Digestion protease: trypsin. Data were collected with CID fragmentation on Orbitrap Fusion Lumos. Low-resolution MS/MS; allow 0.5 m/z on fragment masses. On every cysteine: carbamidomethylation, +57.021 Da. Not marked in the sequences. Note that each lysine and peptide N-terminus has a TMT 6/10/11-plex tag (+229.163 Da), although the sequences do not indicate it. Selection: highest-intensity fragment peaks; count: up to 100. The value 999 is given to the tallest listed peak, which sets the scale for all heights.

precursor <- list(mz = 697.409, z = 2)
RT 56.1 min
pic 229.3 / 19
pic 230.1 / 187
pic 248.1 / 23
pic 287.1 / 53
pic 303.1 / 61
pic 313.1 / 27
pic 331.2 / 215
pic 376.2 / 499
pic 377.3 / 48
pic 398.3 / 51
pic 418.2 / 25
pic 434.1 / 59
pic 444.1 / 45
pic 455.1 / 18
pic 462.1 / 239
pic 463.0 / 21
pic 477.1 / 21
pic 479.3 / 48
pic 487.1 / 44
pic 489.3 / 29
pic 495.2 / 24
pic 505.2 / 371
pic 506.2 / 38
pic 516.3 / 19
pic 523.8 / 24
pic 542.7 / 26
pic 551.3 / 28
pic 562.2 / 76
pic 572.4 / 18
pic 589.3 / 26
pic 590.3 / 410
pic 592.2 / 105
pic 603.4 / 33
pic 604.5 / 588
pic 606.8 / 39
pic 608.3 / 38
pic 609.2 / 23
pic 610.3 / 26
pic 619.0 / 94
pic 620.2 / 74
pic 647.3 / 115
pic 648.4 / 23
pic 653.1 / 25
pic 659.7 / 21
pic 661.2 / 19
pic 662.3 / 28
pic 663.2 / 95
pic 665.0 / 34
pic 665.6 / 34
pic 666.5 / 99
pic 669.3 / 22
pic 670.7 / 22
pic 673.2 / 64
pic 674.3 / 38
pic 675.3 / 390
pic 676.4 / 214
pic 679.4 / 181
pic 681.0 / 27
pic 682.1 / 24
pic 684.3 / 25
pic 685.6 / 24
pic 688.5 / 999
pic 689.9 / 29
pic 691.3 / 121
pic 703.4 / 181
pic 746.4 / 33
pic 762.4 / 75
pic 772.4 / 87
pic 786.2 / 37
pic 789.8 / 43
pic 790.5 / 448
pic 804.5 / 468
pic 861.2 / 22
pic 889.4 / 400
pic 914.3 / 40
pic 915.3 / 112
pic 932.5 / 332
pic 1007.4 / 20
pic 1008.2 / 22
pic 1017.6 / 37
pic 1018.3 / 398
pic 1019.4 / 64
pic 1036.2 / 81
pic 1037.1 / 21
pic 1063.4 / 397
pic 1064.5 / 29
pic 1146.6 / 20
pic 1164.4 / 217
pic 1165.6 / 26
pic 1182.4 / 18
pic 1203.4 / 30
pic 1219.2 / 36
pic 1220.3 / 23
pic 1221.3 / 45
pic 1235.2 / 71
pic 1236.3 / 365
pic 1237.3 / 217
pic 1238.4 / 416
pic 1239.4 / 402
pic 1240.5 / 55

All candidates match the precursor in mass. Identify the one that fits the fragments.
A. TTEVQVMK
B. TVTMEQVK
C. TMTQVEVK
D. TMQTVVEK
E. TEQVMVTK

Option D. For the b and y ions, the match counts are 5 for A, 6 for B, 10 for C, 14 for D and 5 for E.

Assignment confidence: very high, 99%
Marked peaks: 303.1 (a1) | 331.2 (b1) | 376.2 (y1) | 377.3 (y1 isotope) | 434.1 (a2) | 444.1 (b2-H2O) | 462.1 (b2) | 463.0 (b2 isotope) | 487.1 (y2-H2O) | 505.2 (y2) | 506.2 (y2 isotope) | 562.2 (a3) | 590.3 (b3) | 604.5 (y3) | 663.2 (a4) | 673.2 (b4-H2O) | 688.5 (precursor-H2O++) | 691.3 (b4) | 703.4 (y4) | 772.4 (b5-H2O) | 790.5 (b5) | 804.5 (y5) | 889.4 (b6) | 915.3 (y6-NH3) | 932.5 (y6) | 1018.3 (b7) | 1019.4 (b7 isotope) | 1063.4 (y7) | 1064.5 (y7 isotope)